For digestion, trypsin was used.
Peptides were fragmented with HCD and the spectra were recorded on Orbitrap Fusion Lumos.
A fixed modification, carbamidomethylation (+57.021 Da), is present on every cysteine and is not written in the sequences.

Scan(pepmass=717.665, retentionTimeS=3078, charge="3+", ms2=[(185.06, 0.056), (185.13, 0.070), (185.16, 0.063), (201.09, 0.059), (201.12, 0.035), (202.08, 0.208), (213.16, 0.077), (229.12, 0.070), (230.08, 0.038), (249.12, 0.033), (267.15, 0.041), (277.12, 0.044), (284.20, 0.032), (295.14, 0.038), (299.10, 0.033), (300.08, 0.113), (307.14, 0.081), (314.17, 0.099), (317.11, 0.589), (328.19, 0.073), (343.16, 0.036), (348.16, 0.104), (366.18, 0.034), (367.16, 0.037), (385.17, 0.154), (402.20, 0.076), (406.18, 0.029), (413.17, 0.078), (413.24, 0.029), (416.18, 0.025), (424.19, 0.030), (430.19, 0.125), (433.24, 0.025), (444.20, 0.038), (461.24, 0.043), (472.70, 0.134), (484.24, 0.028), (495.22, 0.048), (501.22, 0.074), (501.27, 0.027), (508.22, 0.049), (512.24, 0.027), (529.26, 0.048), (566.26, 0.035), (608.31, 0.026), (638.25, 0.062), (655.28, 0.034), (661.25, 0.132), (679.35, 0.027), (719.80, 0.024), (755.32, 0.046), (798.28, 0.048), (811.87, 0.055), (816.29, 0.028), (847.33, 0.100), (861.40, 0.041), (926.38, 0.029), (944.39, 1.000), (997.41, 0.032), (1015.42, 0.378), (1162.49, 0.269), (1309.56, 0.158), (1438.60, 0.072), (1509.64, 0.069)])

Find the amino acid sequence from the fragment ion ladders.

The precursor m/z of 717.665 at charge 3+ translates to a neutral mass of 2149.973 Da.

Series: y; read from: C-terminus; start: water plus a proton (19.018):
y2 307.14: +288.12 = possibly C(+57.02) + K (order not shown)
y3 444.20: +137.06 = H
y4 501.22: +57.02 = G
y5 661.25: +160.03 = C(+57.02)
y6 847.33: +186.08 = W
y7 944.39: +97.06 = P
y8 1015.42: +71.03 = A
y9 1162.49: +147.07 = F
y10 1309.56: +147.07 = F
y11 1438.60: +129.04 = E
y12 1509.64: +71.04 = A
Taking the last y ion from MH+ leaves 641.34 = an unresolved gap

The b ladder begins at 1.007 (a proton) and is read from the N-terminus:
b2 202.08: +201.07 = possibly N + S (order not shown)
b3 317.11: +115.03 = D
b4 430.19: +113.08 = L/I
b5 529.26: +99.07 = V

From b 529.26, y 1509.64 and the neutral mass: 113.09 = L/I

Partial sequence: <gap 201.07>DLVLAEFFAPWCGH<gap 288.12>. L = Leu or Ile.

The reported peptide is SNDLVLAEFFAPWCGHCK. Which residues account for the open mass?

The gap of 201.07 is SN, calculated 201.075.
The gap of 288.12 is C[+57.0215]K, calculated 288.126.
The whole peptide comes to 2149.971 Da, against 2149.973 measured.

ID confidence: 99%
What each peak is: b2-NH3 = 185.06, int. LA = 185.13, int. LV-CO = 185.16, int. AE = 201.09, int. DL-CO = 201.12, b2 = 202.08, int. LV = 213.16, int. DL = 229.12, int. ND = 230.08, int. EF-CO = 249.12, int. FF-CO = 267.15, int. EF = 277.12, int. VLA = 284.20, int. FF = 295.14, b3-H2O = 299.10, b3-NH3 = 300.08, y2 = 307.14, int. LAE = 314.17, b3 = 317.11, int. DLV = 328.19, int. NDL = 343.16, int. AEF = 348.16, int. FFA = 366.18, a4 = 402.20, int. EFF-H2O = 406.18, b4-NH3 = 413.17, int. VLAE = 413.24, int. EFF = 424.19, b4 = 430.19, y3 = 444.20, int. LAEF = 461.24, y7^2+ = 472.70, int. AEFF = 495.22, y4 = 501.22, a5 = 501.27, y8^2+ = 508.22, b5-NH3 = 512.24, b5 = 529.26, int. PWCGH = 638.25, y10^2+ = 655.28, y5 = 661.25, y11^2+ = 719.80, y12^2+ = 755.32, int. PWCGHC = 798.28, y13^2+ = 811.87, y6 = 847.33, y14^2+ = 861.40, y7 = 944.39, y8 = 1015.42, y9 = 1162.49, y10 = 1309.56, y11 = 1438.60, y12 = 1509.64